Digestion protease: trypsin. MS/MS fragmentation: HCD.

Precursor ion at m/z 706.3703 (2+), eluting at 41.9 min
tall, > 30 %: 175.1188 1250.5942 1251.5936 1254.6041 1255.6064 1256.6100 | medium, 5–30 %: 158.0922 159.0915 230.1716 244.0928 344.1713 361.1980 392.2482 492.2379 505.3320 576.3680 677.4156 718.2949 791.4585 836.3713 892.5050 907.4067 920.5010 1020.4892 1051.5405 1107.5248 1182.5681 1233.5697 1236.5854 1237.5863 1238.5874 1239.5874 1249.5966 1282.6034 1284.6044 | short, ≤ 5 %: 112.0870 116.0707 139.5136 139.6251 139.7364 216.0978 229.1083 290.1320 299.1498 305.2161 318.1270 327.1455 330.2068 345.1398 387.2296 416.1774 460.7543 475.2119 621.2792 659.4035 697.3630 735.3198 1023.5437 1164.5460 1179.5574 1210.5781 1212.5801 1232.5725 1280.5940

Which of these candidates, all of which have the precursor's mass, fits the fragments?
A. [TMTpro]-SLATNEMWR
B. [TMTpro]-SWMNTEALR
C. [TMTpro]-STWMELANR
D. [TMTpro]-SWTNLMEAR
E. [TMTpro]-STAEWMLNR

(A)
Matched b and y ions stand at 15 for A, 3 for B, 3 for C, 3 for D and 3 for E.

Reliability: firm
Explained peaks: 175.12 y1, 159.09 W immonium, 920.50 b6, 492.24 y3, 576.37 b3, 344.17 y2-NH3, 392.25 b1, 791.46 b5, 677.42 b4, 505.33 b2, 1020.49 y8, 907.41 y7, 1051.54 b7, 361.20 y2, 158.09 y1-NH3, 836.37 y6, 892.51 a6, 718.29 y5-NH3, 475.21 y3-NH3, 305.22 cleaved tag, 735.32 y5, 621.28 y4, 112.09 R-NH3 immonium, 345.14 internal TNE, 659.40 b4-H2O, 416.18 internal ATNE, 1023.54 a7, 697.36 p-H2O++